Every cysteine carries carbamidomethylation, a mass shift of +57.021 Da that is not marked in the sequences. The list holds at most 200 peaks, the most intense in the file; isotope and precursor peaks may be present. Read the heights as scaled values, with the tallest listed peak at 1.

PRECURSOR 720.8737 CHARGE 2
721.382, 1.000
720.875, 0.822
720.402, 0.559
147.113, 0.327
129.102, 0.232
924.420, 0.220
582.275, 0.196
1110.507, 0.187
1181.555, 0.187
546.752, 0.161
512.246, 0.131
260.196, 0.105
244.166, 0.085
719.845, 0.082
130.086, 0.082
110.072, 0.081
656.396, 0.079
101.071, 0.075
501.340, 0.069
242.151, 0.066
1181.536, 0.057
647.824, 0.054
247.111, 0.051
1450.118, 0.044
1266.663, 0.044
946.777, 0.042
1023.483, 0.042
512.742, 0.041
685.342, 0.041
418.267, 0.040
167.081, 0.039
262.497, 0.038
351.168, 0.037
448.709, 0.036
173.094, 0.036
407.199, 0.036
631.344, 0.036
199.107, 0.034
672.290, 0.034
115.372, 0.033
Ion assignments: 110.07 immonium H, 129.10 y1-H2O, 130.09 y1-NH3, 147.11 y1, 173.09 b2, 260.20 y2, 418.27 y4, 512.25 b9^2, 546.75 b10-H2O^2, 582.28 b11-H2O^2, 647.82 b12^2, 720.88 precursor^2, 721.38 precursor^2 M+1, 924.42 b8, 1023.48 b9, 1110.51 b10, 1181.56 b11
Peptide: TAAEREHEVSALK, confident, 99%
Backbone bonds with an ion: 6 of 12; Species: Danio rerio; Precursor neutral mass: 1439.733 Da

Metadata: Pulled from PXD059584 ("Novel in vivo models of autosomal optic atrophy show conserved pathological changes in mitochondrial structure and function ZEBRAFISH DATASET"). Sample origin: Danio rerio. Recorded for this sample: material: larval heads. Digested with trypsin. The data come from Q Exactive. The peak lists were processed by MaxQuant, which moves fragments of known charge to their 1+ m/z.